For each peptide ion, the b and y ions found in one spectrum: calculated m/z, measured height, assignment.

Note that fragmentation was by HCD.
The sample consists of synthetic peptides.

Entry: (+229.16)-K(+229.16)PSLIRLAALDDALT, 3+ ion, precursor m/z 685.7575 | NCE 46
120.066; 0.562 "y1"
233.150; 0.200 "y2"
294.218; 0.462 "b1²⁺"
342.744; 0.025 "b2²⁺"
386.260; 0.125 "b3²⁺"
442.802; 0.462 "b4²⁺"
499.344; 0.288 "b5²⁺"
577.395; 0.250 "b6²⁺"
587.428; 0.712 "b1"
633.937; 0.062 "b7²⁺"
669.455; 0.200 "b8²⁺"
704.974; 0.213 "b9²⁺"
761.516; 0.088 "b10²⁺"
771.513; 0.025 "b3"
819.029; 0.475 "b11²⁺"
876.543; 1.000 "b12²⁺"
884.597; 0.062 "b4"
912.061; 0.025 "b13²⁺"
997.681; 0.038 "b5"
1337.903; 0.025 "b8"
1408.940; 0.025 "b9"
1468.837; 0.012 "y14"

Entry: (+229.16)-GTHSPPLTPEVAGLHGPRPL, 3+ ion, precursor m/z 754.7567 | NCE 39
229.155; 0.070 "y2"
263.153; 0.120 "b3²⁺"
287.192; 0.040 "b1"
306.669; 0.250 "b4²⁺"
338.698; 0.080 "y6²⁺"
355.195; 0.380 "b5²⁺"
388.239; 0.150 "b2"
395.240; 0.040 "y7²⁺"
403.722; 0.090 "b6²⁺"
423.751; 0.030 "y8²⁺"
459.269; 0.040 "y9²⁺"
460.264; 0.130 "b7²⁺"
482.309; 0.110 "y4"
508.804; 0.060 "y10²⁺"
510.787; 0.070 "b8²⁺"
525.298; 0.450 "b3"
539.330; 0.370 "y5"
559.314; 0.020 "b9²⁺"
573.325; 0.030 "y11²⁺"
612.330; 1.000 "b4"
621.851; 0.140 "y12²⁺"
623.835; 0.090 "b10²⁺"
672.375; 0.050 "y13²⁺"
673.369; 0.030 "b11²⁺"
676.389; 0.310 "y6"
708.888; 0.020 "b12²⁺"
709.383; 0.040 "b5"
737.399; 0.030 "b13²⁺"
777.444; 0.020 "y15²⁺"
789.473; 0.060 "y7"
825.970; 0.080 "y16²⁺"
846.494; 0.330 "y8"
917.532; 0.390 "y9"
919.520; 0.120 "b7"
1016.600; 0.260 "y10"
1020.568; 0.070 "b8"
1145.643; 0.110 "y11"
1242.695; 0.750 "y12"
1343.743; 0.120 "y13"
1345.731; 0.020 "b11"
1456.827; 0.040 "y14"
1553.880; 0.050 "y15"

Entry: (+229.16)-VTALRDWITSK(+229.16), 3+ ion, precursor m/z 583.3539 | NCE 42
329.239; 0.400 "b1"
376.276; 0.430 "y1"
385.758; 0.180 "b5²⁺"
430.286; 0.240 "b2"
443.271; 0.630 "b6²⁺"
463.308; 0.560 "y2"
501.323; 0.470 "b3"
536.311; 0.090 "b7²⁺"
564.355; 1.000 "y3"
567.827; 0.020 "y7²⁺"
592.853; 0.050 "b8²⁺"
614.407; 0.240 "b4"
624.369; 0.020 "y8²⁺"
643.377; 0.030 "b9²⁺"
659.888; 0.030 "y9²⁺"
677.440; 0.240 "y4"
686.893; 0.030 "b10²⁺"
710.411; 0.160 "y10²⁺"
863.519; 0.140 "y5"
885.536; 0.050 "b6"
978.546; 0.070 "y6"
1071.615; 0.010 "b7"
1184.699; 0.010 "b8"
1372.779; 0.010 "b10"

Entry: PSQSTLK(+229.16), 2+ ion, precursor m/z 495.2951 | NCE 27
185.092; 0.270 "b2"
313.151; 0.320 "b3"
376.276; 0.850 "y1"
400.183; 0.230 "b4"
403.253; 0.280 "y5²⁺"
446.769; 0.180 "y6²⁺"
489.360; 0.790 "y2"
501.230; 0.110 "b5"
590.407; 0.520 "y3"
677.440; 1.000 "y4"
805.498; 0.240 "y5"
892.530; 0.300 "y6"

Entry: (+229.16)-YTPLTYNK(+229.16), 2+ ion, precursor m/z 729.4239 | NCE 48
376.276; 0.350 "y1"
393.234; 1.000 "b1"
490.319; 0.260 "y2"
494.281; 0.490 "b2"
591.334; 0.020 "b3"
653.382; 0.150 "y3"
704.418; 0.100 "b4"
754.430; 0.150 "y4"
805.466; 0.020 "b5"
867.514; 0.020 "y5"
964.567; 0.050 "y6"

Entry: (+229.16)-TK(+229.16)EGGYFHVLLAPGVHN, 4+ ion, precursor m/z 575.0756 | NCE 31
133.061; 0.020 "y1"
262.135; 0.020 "y5²⁺"
270.120; 0.200 "y2"
369.188; 0.020 "y3"
410.737; 0.010 "y8²⁺"
426.210; 0.020 "y4"
460.255; 0.850 "b8³⁺"
466.284; 0.030 "b5²⁺"
493.278; 0.530 "b9³⁺"
523.262; 0.480 "y5"
530.973; 0.350 "b10³⁺"
547.816; 0.220 "b6²⁺"
568.668; 0.220 "b11³⁺"
592.347; 0.150 "b12³⁺"
594.299; 0.180 "y6"
621.350; 1.000 "b7²⁺"
643.705; 0.100 "b14³⁺"
676.728; 0.010 "b15³⁺"
689.880; 0.410 "b8²⁺"
707.383; 0.120 "y7"
739.414; 0.060 "b9²⁺"
795.956; 0.050 "b10²⁺"
820.468; 0.180 "y8"
852.498; 0.020 "b11²⁺"
888.016; 0.040 "b12²⁺"
919.536; 0.040 "y9"

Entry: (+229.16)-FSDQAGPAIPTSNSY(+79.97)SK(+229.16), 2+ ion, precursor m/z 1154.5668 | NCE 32
376.276; 0.150 "y1"
377.239; 0.130 "b1"
463.308; 0.110 "y2"
464.271; 0.060 "b2"
579.298; 0.610 "b3"
596.776; 0.020 "y8²⁺"
706.337; 0.060 "y3"
707.356; 0.240 "b4"
778.393; 0.330 "b5"
793.369; 0.100 "y4"
835.415; 0.310 "b6"
907.412; 0.070 "y5"
932.468; 0.030 "b7"
994.444; 0.100 "y6"
1003.505; 0.460 "b8"
1116.589; 0.940 "b9"
1192.545; 1.000 "y8"
1305.629; 0.080 "y9"
1314.689; 0.030 "b11"
1376.666; 0.030 "y10"
1401.721; 0.010 "b12"
1473.719; 0.090 "y11"
1515.764; 0.010 "b13"
1530.740; 0.100 "y12"
1601.777; 0.040 "y13"
1602.796; 0.020 "b14"
1729.836; 0.010 "y14"
1932.858; 0.010 "b16"

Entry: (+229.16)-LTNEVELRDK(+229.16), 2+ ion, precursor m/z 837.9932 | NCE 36
343.254; 0.460 "b1"
376.276; 1.000 "y1"
444.302; 0.150 "b2"
491.303; 0.170 "y2"
494.803; 0.070 "y6²⁺"
558.345; 0.110 "b3"
559.324; 0.040 "y7²⁺"
592.845; 0.110 "b8²⁺"
647.404; 0.060 "y3"
650.359; 0.340 "b9²⁺"
666.870; 0.060 "y9²⁺"
687.387; 0.330 "b4"
760.488; 0.520 "y4"
786.456; 0.180 "b5"
889.530; 0.080 "y5"
915.498; 0.420 "b6"
988.599; 0.200 "y6"
1028.583; 0.110 "b7"
1117.641; 0.100 "y7"
1184.684; 0.050 "b8"
1231.684; 0.230 "y8"
1299.711; 0.450 "b9"
1332.732; 0.500 "y9"

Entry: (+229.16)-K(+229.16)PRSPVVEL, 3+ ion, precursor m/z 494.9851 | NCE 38
132.102; 0.310 "y1"
261.145; 0.030 "y2"
294.218; 0.070 "b1²⁺"
360.213; 0.010 "y3"
420.795; 0.070 "b3²⁺"
464.311; 0.050 "b4²⁺"
512.837; 0.070 "b5²⁺"
562.371; 1.000 "b6²⁺"
587.428; 0.050 "b1"
611.905; 0.500 "b7²⁺"
676.427; 0.360 "b8²⁺"
896.520; 0.050 "y8"
1123.735; 0.020 "b6"

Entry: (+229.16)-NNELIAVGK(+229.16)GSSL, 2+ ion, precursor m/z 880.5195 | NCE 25
344.213; 0.190 "b1"
458.256; 0.120 "b2"
587.299; 0.490 "b3"
699.429; 0.670 "b9²⁺"
700.383; 0.450 "b4"
720.445; 0.090 "y5"
727.940; 0.290 "b10²⁺"
771.456; 0.460 "b11²⁺"
777.467; 1.000 "y6"
813.467; 0.790 "b5"
814.972; 0.680 "b12²⁺"
876.535; 0.480 "y7"
884.504; 0.470 "b6"
947.572; 0.890 "y8"
983.572; 0.670 "b7"
1040.594; 0.060 "b8"
1060.656; 0.280 "y9"
1173.740; 0.330 "y10"
1302.783; 0.060 "y11"
1416.826; 0.120 "y12"